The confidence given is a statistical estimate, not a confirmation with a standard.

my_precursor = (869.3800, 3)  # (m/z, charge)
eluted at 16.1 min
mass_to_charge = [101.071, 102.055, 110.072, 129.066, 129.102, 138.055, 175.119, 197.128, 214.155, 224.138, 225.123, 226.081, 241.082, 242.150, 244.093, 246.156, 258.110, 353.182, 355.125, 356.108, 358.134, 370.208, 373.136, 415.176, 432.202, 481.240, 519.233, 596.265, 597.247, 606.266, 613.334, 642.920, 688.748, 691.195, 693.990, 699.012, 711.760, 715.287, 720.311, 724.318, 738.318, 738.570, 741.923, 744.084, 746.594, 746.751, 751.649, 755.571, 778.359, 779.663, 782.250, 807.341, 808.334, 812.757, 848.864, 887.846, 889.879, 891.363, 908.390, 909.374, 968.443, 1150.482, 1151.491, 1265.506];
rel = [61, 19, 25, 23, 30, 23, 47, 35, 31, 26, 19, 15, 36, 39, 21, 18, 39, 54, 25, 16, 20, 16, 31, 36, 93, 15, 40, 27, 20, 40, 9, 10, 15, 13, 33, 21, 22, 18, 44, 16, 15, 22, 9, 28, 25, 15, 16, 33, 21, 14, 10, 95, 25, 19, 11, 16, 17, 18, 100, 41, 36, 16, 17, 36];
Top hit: QLQEDQENNLQDNQTSNSSPC[Carbamidomethyl]R picked at isotope +1 (prob. 0.90)
Molecular formula: C100H161N35O45S
Theoretical neutral mass: 2604.1106 Da
Matched intensity: 59%
Cleavages seen: 11 of 21
Organism: Homo sapiens
Measured neutral mass: 2605.118 Da (M+1 peak)
Fragment assignments:
y8 908.39
y7 807.34
y3 432.20
a1 101.07
b3-NH3 353.18
y1 175.12
y6 720.31
y4 519.23
y5 606.27
internal QE 258.11
b2 242.15
y11 1265.51
y3-NH3 415.18
a2 214.16
internal QED 373.14
b5-H2O 596.27
b2-H2O 224.14
internal QED-H2O 355.13
internal DQ 244.09
b5-NH3 597.25
internal ENN 358.13
b2-NH3 225.12
imm. E 102.06
y8-NH3 891.36
y10 iso1 1151.49
b3 370.21
y10 1150.48
b6-H2O 724.32
b4-H2O 481.24

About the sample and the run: The sample was taken from Homo sapiens. Recorded for this sample: material: peripheral blood mononuclear cells; treatment: inflammatory stimulation; extract: nuclear proteins; method: Q Exactive LC-MS/MS. Proteins were cut into peptides with trypsin. Fragmentation was done with HCD.